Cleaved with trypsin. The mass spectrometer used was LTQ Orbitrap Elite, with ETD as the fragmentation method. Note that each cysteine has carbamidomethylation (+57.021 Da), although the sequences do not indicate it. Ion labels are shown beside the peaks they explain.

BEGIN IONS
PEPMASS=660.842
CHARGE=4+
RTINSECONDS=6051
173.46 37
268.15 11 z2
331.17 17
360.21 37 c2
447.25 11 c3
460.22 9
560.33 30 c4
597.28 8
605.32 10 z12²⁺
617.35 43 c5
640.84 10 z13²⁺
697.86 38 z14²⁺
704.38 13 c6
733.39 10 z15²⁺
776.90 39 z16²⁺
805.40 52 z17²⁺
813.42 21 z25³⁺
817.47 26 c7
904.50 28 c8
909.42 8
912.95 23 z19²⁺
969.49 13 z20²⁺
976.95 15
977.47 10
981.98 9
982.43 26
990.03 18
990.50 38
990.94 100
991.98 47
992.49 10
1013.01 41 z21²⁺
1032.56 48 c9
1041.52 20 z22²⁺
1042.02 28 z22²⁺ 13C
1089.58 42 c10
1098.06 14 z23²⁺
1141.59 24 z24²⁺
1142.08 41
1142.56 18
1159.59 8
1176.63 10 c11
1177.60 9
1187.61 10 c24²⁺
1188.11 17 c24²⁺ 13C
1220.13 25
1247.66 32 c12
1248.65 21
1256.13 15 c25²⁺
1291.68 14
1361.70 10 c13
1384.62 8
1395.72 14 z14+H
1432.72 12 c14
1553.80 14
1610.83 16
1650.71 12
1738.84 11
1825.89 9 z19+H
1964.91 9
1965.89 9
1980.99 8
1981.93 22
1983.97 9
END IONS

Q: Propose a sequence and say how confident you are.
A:
1. WRSLGSLSQGSANATVLDVAQTGGHK, probability 0.99

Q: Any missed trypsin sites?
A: 1, located after R2.

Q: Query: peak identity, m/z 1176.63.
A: m/z 1176.63 = c11; the first 11 residues (WRSLGSLSQGS), charge 1+.